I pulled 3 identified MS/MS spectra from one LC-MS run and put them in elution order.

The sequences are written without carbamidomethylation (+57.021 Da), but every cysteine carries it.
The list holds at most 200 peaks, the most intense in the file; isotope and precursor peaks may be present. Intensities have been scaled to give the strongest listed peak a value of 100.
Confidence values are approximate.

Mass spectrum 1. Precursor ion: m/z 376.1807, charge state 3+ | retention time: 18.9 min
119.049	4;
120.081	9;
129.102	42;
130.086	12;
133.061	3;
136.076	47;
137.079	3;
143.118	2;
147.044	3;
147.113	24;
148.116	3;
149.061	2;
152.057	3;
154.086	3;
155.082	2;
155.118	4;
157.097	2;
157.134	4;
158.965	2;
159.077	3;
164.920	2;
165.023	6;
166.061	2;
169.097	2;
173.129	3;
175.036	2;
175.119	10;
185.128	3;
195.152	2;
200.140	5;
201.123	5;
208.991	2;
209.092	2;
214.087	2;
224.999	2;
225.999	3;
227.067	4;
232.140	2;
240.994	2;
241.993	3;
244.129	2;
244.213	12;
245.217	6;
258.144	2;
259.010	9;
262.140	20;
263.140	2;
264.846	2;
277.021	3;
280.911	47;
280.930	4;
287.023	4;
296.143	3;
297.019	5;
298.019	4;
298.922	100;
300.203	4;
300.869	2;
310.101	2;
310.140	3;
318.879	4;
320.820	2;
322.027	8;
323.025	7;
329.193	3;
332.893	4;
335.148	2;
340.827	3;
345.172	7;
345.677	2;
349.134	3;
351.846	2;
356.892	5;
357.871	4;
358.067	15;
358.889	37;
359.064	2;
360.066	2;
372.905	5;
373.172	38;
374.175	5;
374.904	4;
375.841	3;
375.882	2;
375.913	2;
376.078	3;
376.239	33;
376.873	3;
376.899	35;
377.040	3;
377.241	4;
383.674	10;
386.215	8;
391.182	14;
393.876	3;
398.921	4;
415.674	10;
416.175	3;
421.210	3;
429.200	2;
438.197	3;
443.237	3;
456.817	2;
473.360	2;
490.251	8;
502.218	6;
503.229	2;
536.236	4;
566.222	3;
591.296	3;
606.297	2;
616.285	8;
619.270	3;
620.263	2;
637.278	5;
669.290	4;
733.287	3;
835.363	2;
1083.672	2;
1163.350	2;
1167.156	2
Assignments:
y1-H2O	129.102
y1-NH3	130.086
Y immonium	136.076
Y immonium+i	137.079
y1	147.113
y1+i	148.116
y2-H2O	244.129
y2	262.140
y2+i	263.140
b5-H2O²⁺	310.140
y3-H2O	373.172
y3-H2O+i	374.175
y3	391.182
b3	421.210
y4	490.251
b4	536.236
y5	591.296
b5-H2O	619.270
b5-NH3	620.263
b5	637.278
y7	835.363
Best candidate: YKEDTVEDK
Assignment confidence: secure
Other contenders: n/a
Calculated monoisotopic mass: 1125.5190 Da

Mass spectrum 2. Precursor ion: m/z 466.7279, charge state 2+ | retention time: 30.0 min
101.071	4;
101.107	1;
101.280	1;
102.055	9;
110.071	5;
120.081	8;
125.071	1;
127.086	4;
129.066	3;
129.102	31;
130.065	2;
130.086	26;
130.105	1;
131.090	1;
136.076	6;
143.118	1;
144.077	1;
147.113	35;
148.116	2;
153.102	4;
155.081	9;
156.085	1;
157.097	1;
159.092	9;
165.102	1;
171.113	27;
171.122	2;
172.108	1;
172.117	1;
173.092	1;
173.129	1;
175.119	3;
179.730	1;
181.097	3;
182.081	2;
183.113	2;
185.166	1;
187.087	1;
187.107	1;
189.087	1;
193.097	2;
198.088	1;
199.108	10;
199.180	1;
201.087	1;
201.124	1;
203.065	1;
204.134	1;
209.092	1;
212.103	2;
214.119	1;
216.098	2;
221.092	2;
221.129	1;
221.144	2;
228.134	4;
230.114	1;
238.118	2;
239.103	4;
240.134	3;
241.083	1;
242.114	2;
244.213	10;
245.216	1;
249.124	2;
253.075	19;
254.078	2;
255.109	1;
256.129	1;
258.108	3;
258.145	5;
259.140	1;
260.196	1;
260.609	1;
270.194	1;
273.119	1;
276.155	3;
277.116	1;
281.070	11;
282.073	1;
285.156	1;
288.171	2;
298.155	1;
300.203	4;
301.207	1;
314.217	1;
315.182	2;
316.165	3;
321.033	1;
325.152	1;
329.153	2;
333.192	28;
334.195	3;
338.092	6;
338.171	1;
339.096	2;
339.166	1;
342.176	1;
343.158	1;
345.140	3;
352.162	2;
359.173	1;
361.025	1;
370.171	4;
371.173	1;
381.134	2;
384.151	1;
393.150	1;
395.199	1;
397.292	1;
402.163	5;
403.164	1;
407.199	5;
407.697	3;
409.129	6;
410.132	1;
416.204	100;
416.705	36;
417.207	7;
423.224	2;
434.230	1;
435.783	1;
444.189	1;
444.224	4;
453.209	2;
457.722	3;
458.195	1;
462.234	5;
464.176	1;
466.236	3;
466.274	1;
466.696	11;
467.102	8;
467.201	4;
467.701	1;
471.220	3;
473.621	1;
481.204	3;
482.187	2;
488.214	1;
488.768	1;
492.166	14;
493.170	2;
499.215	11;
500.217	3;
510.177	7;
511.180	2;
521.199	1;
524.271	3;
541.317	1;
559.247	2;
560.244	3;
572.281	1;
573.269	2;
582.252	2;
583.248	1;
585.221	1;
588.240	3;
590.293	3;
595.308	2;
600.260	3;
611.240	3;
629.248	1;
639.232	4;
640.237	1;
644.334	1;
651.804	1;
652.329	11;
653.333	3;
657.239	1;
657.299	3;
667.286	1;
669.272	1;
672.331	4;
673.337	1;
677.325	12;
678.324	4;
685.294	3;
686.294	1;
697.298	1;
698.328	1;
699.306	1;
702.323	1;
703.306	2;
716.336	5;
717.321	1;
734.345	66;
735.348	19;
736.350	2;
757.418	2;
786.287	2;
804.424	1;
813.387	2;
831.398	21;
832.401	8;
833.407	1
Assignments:
Q immonium	101.071
K immonium	101.107
E immonium	102.055
internal PG-CO	127.086
y1-H2O	129.102
y1-NH3	130.086
y1-H2O+i	130.105
y1-NH3+i	131.090
y1	147.113
y1+i	148.116
internal PG	155.081
internal PG+i	156.085
W immonium	159.092
a2	171.113
a2+i	172.117
b2-H2O	181.097
internal SQ-H2O	198.088
b2	199.108
internal SQ	216.098
a3	228.134
internal QE-CO	230.114
b3-H2O	238.118
internal PGS	242.114
internal GSQ-H2O	255.109
b3	256.129
internal QE	258.108
internal GSQ	273.119
y2-H2O	315.182
y2-NH3	316.165
b4-H2O	325.152
y2	333.192
y2+i	334.195
y5²⁺	339.166
b4	343.158
internal SQE	345.140
internal PGSQ	370.171
internal PGSQ+i	371.173
internal GSQE	402.163
internal GSQE+i	403.164
y7-H2O²⁺	407.199
y7-H2O²⁺+i	407.697
y7²⁺	416.204
y7²⁺+i	416.705
y7²⁺+2i	417.207
internal QEW	444.189
y3-H2O	444.224
b5-H2O	453.209
p-H2O²⁺	457.722
y3	462.234
b5	471.220
internal PGSQE	499.215
internal PGSQE+i	500.217
y4-H2O	572.281
y4-NH3	573.269
b6-H2O	582.252
y4	590.293
b6	600.260
y5	677.325
y5+i	678.324
internal PGSQEW	685.294
internal PGSQEW+i	686.294
y6-H2O	716.336
y6-NH3	717.321
y6	734.345
y6+i	735.348
y6+2i	736.350
y7-H2O	813.387
y7	831.398
y7+i	832.401
y7+2i	833.407
Best candidate: TPGSQEWK
Assignment confidence: secure
Other contenders: n/a
Calculated monoisotopic mass: 931.4399 Da

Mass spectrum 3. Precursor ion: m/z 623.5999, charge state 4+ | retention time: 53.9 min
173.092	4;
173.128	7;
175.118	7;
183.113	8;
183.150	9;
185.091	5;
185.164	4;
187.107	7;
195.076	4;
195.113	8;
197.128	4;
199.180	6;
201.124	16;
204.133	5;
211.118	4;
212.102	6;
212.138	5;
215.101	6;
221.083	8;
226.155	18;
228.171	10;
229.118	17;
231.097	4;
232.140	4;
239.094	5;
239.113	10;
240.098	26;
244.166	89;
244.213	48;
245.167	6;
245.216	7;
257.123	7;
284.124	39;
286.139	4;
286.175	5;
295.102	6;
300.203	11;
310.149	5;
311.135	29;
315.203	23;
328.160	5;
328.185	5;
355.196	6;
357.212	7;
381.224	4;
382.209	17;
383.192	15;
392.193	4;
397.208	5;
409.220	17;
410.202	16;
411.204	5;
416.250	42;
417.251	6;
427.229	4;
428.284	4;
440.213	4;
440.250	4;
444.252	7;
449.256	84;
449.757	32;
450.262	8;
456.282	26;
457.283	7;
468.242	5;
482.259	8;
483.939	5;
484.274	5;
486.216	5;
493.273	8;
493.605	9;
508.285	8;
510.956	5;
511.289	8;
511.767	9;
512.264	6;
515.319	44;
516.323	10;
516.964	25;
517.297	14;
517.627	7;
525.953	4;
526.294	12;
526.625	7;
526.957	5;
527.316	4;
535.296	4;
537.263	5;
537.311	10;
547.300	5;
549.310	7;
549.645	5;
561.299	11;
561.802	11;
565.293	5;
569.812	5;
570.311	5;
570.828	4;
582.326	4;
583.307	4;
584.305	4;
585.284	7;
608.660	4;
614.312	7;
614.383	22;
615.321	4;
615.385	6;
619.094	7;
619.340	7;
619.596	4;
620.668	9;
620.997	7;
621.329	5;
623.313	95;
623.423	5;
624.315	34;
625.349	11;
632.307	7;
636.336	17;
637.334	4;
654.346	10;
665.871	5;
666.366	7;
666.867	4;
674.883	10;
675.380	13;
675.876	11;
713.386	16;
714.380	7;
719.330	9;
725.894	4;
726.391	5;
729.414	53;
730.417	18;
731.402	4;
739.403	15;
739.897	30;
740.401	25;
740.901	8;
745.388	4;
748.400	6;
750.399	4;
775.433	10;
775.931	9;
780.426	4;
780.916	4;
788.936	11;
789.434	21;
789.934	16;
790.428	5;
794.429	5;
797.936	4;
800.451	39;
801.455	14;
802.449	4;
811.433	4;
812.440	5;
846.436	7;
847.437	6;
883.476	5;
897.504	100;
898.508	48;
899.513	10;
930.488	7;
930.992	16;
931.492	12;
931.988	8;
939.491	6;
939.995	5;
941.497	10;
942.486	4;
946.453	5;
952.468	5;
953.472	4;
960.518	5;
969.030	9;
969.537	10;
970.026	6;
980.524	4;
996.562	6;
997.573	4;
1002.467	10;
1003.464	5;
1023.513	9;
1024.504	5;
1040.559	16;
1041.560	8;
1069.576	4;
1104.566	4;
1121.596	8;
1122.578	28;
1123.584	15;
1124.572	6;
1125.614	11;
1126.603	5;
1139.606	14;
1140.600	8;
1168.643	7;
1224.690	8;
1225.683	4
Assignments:
internal TA	173.092
internal VT-CO	173.128
internal VT-H2O	183.113
internal PS	185.091
internal DV-CO	187.107
internal VP	197.128
internal VT	201.124
internal DV	215.101
y2-H2O	226.155
internal VK	228.171
internal VE	229.118
internal TE	231.097
b2-H2O	239.113
b2-NH3	240.098
y2	244.166
y2+i	245.167
b2	257.123
internal PAD	284.124
internal PST	286.139
b3-H2O	310.149
b3-NH3	311.135
y3	315.203
b3	328.160
internal VEV	328.185
internal KVE	357.212
internal VPAD	383.192
internal EVPA	397.208
b4-H2O	409.220
b4-NH3	410.202
b4-NH3+i	411.204
y4	416.250
y4+i	417.251
b4	427.229
y9-H2O²⁺	440.250
y9²⁺	449.256
y9²⁺+i	449.757
y9²⁺+2i	450.262
internal VKVE	456.282
internal VKVE+i	457.283
internal PADVV	482.259
internal PSTEA	486.216
b10-H2O²⁺	511.767
b10-H2O²⁺+i	512.264
y5	515.319
y5+i	516.323
b5-H2O	537.311
b11-H2O²⁺	561.299
b11-H2O²⁺+i	561.802
internal PADVVT	583.307
internal PSTEAV	585.284
y6	614.383
y6+i	615.385
p-H2O⁴⁺	619.094
p-NH3⁴⁺	619.340
p-NH3⁴⁺+i	619.596
b12-H2O²⁺	625.349
b13-H2O²⁺	674.883
b13-NH3²⁺	675.380
b13-NH3²⁺+i	675.876
b21³⁺	726.391
y7	729.414
y7+i	730.417
b7	739.403
b14-NH3²⁺	739.897
b14-NH3²⁺+i	740.401
b14-NH3²⁺+2i	740.901
b14²⁺	748.400
b15-H2O²⁺	788.936
b15-NH3²⁺	789.434
b15-NH3²⁺+i	789.934
b15²⁺	797.936
y8	800.451
y8+i	801.455
y9	897.504
y9+i	898.508
y9+2i	899.513
b18-H2O²⁺	930.488
b18-NH3²⁺	930.992
b18-NH3²⁺+i	931.492
b18-NH3²⁺+2i	931.988
b18²⁺	939.491
b18²⁺+i	939.995
b9-NH3	952.468
b9-NH3+i	953.472
y19-NH3²⁺	960.518
y19²⁺	969.030
y19²⁺+i	969.537
b19-NH3²⁺	980.524
y10	996.562
y10+i	997.573
b10-NH3	1023.513
b11-H2O	1121.596
b11-NH3	1122.578
b11-NH3+i	1123.584
y11	1125.614
b11	1139.606
b11+i	1140.600
y12	1224.690
Best candidate: QQAVKPSTEAVKVEVPADVVTAPK
Assignment confidence: secure
Other contenders: n/a
Calculated monoisotopic mass: 2490.3694 Da

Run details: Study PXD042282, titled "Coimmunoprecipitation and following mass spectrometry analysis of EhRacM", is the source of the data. Source organism: Entamoeba histolytica HM-1:IMSS. Experimental condition: strain: HM-1:IMSS; material: trophozoites; genotype: HA-EhRacM overexpression; treatment: DSP crosslinking; medium: BIS medium; extract: anti-HA co-immunoprecipitation eluate. Proteins were cut into peptides with trypsin. These spectra were measured on Orbitrap Fusion Lumos.